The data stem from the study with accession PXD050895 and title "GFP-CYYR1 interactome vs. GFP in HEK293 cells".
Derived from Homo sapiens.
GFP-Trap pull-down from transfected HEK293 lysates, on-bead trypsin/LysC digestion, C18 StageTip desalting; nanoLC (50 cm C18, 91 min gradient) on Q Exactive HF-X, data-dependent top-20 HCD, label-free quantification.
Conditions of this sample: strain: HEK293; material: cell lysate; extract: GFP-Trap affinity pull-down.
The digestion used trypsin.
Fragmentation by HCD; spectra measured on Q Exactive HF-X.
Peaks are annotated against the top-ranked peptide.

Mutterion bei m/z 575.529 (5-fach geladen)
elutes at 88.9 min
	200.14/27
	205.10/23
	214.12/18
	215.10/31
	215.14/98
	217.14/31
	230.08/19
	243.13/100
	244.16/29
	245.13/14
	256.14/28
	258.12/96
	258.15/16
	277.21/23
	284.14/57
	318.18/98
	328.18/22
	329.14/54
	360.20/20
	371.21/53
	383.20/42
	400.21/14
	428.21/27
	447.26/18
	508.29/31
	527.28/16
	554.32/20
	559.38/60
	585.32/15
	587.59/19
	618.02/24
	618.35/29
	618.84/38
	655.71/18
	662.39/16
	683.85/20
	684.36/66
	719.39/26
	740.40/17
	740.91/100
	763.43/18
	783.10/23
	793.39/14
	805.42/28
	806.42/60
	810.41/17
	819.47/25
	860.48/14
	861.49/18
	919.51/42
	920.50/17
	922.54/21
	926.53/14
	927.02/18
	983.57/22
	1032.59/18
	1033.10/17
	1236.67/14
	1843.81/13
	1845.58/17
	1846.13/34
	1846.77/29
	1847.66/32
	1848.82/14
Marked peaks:
- 508.29: y4
- 719.39: y6
- 360.20: y6²⁺
- 806.42: y7
- 919.51: y8
- 1032.59: y9
- 585.32: y10²⁺
- 819.47: y14²⁺
- 926.53: y16²⁺
- 618.02: y16³⁺
- 655.71: y17³⁺
- 783.10: y20³⁺
- 214.12: b2
- 329.14: b3
- 428.21: b4
- 527.28: b5
- 810.41: b7
- 1236.67: b11
- 860.48: y15-NH3²⁺
- 793.39: b7-NH3
- 400.21: a4
- 328.18: int(VLD)
- 383.20: int(VPW)
- 618.35: y16³⁺ 13C
- 927.02: y16²⁺ 13C
Call: VNDVVPWVLDVILNKHIISPNPHVR
How sure: almost certain, 99%
Modifications: none; Monoisotopic mass: 2872.6076 Da; Cleavages seen: 14 of 24; From protein: Proteasome adapter and scaffold protein ECM29 (ECPAS, Q5VYK3); Residues the ladder does not order: V1-N2, P6-W7, D10-V11, I12-K15, P20-N21, P22-R25